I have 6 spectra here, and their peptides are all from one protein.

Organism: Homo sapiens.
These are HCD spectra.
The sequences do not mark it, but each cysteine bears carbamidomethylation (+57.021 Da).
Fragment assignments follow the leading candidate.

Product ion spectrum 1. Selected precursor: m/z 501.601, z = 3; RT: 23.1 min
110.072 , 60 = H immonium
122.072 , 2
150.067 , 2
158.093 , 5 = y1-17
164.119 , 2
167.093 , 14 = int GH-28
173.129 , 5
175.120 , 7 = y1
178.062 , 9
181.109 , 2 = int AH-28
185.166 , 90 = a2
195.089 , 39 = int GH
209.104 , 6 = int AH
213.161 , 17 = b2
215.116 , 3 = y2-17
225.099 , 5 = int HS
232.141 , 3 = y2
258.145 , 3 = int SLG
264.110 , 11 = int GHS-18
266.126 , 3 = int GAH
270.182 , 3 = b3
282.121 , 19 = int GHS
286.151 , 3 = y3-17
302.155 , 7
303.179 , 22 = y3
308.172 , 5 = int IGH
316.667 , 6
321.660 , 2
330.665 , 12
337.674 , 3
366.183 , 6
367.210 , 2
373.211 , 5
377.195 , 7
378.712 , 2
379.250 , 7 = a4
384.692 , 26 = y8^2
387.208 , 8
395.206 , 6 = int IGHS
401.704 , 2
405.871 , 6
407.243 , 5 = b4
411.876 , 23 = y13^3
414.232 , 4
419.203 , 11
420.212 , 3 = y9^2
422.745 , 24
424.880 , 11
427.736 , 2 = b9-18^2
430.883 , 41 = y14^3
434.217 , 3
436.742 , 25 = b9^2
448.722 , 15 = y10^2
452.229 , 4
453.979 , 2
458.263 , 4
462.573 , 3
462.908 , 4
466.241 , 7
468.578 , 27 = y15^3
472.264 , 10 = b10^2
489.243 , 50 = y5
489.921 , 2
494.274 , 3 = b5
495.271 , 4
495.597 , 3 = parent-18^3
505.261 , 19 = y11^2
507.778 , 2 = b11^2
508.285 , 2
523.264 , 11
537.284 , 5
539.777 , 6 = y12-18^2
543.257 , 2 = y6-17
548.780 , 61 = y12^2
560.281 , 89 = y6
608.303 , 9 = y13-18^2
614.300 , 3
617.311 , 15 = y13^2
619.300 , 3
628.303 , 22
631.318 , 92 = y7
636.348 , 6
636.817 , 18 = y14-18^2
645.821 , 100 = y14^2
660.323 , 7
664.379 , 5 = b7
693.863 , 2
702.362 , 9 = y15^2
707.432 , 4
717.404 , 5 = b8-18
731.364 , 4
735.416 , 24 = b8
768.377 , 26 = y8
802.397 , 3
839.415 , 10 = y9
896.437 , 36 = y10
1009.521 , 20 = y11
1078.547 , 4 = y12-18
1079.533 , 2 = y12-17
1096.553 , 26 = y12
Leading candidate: VIGHSLGAHAAGEAGR
Conf.: 99%

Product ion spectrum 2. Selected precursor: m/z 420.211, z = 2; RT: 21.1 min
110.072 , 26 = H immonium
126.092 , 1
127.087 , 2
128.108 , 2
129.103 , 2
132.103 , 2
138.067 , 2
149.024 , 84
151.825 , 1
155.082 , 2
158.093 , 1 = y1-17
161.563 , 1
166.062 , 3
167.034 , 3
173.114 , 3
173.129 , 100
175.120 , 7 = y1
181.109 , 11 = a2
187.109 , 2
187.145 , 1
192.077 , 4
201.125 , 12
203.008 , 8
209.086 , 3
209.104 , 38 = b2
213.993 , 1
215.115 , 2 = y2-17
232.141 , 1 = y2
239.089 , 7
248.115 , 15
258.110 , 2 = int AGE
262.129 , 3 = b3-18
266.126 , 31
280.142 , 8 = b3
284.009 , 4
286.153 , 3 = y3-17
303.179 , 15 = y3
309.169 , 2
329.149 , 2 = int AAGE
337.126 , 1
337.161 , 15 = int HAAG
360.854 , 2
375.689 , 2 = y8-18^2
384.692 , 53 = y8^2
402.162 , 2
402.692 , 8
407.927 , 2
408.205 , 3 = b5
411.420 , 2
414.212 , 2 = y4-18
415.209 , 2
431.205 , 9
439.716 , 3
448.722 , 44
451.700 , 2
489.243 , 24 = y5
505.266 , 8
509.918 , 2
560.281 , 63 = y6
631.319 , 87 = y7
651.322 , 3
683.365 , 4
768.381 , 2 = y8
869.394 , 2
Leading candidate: AHAAGEAGR
Conf.: 99%

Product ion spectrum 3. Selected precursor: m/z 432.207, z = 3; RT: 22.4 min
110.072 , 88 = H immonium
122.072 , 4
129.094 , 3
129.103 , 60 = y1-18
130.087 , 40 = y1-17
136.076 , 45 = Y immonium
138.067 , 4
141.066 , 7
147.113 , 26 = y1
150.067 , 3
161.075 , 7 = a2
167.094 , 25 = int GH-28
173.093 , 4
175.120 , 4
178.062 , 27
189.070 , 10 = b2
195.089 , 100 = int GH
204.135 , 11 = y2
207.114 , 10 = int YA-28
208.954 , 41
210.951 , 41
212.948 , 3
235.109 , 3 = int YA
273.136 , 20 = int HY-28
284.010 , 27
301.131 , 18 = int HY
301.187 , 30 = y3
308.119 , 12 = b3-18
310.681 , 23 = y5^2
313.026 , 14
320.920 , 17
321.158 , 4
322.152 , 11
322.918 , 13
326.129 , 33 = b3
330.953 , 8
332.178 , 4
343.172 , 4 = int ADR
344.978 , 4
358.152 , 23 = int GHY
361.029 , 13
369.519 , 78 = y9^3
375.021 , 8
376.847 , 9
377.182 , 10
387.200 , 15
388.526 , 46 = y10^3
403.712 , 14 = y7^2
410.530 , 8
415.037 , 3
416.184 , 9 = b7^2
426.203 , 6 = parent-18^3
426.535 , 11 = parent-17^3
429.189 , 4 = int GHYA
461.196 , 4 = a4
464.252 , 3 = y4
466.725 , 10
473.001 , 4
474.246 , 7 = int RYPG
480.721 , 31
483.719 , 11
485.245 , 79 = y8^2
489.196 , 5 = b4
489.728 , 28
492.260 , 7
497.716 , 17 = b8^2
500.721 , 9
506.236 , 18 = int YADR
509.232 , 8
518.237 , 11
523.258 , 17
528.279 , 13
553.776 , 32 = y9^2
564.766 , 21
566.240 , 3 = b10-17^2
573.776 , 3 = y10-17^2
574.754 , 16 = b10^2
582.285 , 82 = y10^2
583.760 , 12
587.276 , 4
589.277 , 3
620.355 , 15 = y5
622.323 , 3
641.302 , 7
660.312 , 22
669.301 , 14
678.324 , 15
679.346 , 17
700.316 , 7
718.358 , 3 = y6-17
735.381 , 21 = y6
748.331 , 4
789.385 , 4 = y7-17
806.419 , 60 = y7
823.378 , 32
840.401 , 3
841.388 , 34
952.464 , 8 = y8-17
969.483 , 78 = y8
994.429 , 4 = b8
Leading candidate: MGHYADRYPGK
Conf.: 99%

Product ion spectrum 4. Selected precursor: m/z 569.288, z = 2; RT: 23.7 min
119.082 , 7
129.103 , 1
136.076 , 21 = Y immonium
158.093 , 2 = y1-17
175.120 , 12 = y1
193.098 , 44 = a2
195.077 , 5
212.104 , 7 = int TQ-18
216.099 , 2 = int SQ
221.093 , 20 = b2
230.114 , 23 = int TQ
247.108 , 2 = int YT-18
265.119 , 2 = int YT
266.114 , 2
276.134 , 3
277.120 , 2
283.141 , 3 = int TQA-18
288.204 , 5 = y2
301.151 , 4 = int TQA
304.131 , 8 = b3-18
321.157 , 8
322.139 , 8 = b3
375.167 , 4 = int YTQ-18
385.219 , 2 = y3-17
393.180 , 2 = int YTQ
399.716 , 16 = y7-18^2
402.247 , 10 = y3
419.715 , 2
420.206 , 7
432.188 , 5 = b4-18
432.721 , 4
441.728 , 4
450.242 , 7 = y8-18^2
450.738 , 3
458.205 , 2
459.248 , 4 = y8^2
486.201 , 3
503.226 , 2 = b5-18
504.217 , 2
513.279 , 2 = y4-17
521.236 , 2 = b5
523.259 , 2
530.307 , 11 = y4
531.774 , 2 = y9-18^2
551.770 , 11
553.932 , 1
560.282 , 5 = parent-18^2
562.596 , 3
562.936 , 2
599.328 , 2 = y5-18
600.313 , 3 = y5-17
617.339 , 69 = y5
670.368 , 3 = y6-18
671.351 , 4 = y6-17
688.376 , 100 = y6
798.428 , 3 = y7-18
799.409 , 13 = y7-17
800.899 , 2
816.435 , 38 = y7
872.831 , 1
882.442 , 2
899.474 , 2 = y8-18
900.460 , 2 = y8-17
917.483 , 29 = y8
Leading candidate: GYTQASQNIR
Conf.: 99%

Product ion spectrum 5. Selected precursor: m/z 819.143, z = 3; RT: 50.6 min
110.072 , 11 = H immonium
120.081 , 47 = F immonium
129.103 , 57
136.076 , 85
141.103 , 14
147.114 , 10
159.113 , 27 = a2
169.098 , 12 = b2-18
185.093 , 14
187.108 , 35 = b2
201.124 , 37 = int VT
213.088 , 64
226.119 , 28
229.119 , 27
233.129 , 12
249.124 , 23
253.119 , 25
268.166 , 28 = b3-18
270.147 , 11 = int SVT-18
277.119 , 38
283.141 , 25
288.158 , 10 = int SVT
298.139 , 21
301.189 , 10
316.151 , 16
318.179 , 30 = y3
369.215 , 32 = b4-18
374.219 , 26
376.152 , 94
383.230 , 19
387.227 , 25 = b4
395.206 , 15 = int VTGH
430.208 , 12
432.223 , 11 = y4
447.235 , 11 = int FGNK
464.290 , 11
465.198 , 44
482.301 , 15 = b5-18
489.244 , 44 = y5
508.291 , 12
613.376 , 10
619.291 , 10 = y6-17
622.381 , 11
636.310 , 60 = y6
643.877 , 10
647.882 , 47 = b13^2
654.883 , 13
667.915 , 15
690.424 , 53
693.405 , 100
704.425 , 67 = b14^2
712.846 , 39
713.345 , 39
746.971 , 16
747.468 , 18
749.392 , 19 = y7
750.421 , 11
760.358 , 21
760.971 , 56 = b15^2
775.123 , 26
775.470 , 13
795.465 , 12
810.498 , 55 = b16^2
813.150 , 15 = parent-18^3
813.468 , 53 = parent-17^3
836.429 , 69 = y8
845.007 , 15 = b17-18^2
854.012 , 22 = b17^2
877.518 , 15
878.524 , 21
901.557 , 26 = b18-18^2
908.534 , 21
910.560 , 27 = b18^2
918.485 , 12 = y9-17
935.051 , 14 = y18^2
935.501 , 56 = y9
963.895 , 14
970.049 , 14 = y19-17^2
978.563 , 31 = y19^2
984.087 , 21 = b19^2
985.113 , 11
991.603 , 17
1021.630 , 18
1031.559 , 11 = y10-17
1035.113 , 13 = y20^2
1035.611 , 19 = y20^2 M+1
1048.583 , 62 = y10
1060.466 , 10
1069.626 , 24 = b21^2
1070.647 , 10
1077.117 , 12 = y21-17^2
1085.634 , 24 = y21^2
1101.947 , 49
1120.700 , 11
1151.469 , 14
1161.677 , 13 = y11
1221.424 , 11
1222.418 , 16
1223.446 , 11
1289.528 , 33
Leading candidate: VSVTLSGKKVTGHILVSLFGNKGN
Conf.: 99%

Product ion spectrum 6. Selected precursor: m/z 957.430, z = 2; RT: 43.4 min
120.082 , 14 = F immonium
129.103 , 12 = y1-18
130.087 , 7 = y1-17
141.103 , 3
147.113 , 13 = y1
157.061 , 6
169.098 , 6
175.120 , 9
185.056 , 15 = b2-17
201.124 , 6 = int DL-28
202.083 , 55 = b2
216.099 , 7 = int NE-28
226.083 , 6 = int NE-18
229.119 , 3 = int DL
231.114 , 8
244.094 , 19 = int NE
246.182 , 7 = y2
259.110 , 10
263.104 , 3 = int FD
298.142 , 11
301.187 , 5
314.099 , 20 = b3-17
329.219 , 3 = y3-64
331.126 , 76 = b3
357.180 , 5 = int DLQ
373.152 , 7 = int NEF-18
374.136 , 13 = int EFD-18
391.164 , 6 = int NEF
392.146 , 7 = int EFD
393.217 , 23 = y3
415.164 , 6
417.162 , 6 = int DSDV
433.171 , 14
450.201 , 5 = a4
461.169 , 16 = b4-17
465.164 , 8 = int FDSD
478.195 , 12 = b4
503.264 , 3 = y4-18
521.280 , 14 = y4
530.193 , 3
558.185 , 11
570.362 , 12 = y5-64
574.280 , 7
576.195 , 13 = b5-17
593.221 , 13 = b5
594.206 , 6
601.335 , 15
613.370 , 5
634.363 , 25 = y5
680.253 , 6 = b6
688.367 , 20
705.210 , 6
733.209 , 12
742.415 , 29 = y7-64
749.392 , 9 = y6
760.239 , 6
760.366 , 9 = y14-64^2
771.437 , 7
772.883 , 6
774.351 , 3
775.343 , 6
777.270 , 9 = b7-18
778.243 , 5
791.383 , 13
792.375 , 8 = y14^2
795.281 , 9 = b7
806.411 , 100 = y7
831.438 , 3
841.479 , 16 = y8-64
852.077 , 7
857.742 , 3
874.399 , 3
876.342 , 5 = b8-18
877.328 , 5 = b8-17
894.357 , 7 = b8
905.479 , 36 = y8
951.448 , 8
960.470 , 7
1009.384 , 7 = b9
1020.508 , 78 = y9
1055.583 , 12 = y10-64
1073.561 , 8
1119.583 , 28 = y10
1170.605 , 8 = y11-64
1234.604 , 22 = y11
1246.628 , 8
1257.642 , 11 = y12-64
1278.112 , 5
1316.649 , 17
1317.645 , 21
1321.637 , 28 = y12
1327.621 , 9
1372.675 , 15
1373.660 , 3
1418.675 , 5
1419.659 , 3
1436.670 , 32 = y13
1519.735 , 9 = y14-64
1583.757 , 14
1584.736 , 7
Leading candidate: SNEFDSDVDVGDLQM(ox)VK
Conf.: 99%

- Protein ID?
  Pancreatic triacylglycerol lipase (PNLIP, P16233).

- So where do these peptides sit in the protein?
  GYTQASQNIR (130-139), VIGHSLGAHAAGEAGR (165-180), AHAAGEAGR (172-180), MGHYADRYPGK (324-334), VSVTLSGKKVTGHILVSLFGNKGN (359-382), SNEFDSDVDVGDLQMVK (400-416).

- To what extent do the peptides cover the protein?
  The peptides cover 78 of the 465 residues, i.e. 17%.